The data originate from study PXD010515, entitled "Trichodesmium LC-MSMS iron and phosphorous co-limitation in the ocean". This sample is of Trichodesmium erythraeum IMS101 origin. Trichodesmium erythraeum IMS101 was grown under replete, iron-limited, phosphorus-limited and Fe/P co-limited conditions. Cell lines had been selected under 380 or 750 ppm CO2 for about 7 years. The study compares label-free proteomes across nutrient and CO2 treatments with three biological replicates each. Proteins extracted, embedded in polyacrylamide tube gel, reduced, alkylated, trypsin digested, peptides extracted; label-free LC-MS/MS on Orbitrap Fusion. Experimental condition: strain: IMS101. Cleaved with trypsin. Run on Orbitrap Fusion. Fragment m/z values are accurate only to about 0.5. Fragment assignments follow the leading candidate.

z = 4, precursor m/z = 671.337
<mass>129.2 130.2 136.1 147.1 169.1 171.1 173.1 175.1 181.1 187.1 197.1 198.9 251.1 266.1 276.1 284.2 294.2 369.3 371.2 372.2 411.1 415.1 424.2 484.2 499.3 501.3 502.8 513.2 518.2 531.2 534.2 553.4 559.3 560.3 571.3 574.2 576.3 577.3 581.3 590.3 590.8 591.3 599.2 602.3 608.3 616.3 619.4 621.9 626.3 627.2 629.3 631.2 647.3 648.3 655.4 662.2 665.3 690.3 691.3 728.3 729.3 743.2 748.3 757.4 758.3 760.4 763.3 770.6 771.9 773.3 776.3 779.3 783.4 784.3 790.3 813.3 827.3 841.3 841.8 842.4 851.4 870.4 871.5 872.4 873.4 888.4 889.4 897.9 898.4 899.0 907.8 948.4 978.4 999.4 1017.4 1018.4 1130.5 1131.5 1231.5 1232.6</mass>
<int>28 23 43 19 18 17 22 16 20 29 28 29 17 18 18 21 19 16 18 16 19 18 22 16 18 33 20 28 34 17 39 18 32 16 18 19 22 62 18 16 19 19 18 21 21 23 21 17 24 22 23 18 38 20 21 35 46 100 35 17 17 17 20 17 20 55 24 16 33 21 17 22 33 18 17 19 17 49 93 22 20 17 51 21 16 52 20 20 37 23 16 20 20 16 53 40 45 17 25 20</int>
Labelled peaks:
147.1 → y1
518.2 → y4
647.3 → y5
760.4 → y6
1017.4 → y8
1130.5 → y9
1231.5 → y10
616.3 → y10 2+
813.3 → y13 2+
841.8 → y14 2+
948.4 → y16 2+
665.3 → y17 3+
276.1 → b2
577.3 → b5
690.3 → b6
501.3 → b9 2+
629.3 → y5-H2O
999.4 → y8-H2O
870.4 → y7-H2O or b8-H2O
888.4 → y7 or b8
897.9 → y15 2+ or b16 2+
136.1 → immonium Y
648.3 → y5 13C
691.3 → b6 13C
1131.5 → y9 13C
1232.6 → y10 13C
Suggested sequence: M[Oxidation]KEATLPTIGDDYTLEQIEKENK, 99%
Molecular formula: C115H188N28O43S
Calculated mass: 2681.3106 Da
Matched intensity: 37%
Bond coverage: 13 of 22
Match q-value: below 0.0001
Protein match: SnoaL-like domain-containing protein (Tery_5020, Q10UZ2)
Location: 38-60
Neutral mass: 2681.319 Da